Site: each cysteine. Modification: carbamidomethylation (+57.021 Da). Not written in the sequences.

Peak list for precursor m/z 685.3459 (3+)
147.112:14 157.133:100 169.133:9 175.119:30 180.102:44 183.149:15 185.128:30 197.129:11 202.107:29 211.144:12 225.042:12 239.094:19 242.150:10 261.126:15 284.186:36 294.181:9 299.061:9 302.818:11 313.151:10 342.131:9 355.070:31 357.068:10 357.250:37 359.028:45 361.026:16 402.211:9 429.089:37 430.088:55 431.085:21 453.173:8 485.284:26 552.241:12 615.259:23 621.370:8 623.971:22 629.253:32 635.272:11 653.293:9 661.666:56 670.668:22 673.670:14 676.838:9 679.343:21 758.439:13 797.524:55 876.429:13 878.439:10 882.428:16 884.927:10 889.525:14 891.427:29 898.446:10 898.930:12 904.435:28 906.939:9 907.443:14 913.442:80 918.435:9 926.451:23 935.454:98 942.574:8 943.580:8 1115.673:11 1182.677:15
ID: ALGGASGGYTTGPEPLVSLLR with a calcium ion in place of two protons (+37.947 Da) (unlocalised)
Probability correct: 40%
Runners-up: none found
Neutral mass: 2053.016 Da
Interpreted peaks: {"a2": 157.133, "y19^2": 935.454, "y20^3": 661.666, "y7": 797.524, "y1": 175.119, "b2": 185.128, "y19-18^2": 926.451, "y19^3": 623.971, "p-18^3": 679.343, "y18^2 iso1": 907.443, "b3": 242.150, "y17^2": 878.439, "b11-18": 918.435, "y18^2": 906.939}

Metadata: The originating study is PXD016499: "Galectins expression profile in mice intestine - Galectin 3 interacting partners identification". Sample organism: Mus musculus. Recorded for this sample: strain: C57BL/6; material: jejunum enterocytes. Enzyme used for proteolysis: trypsin. The peptide ions were fragmented by HCD.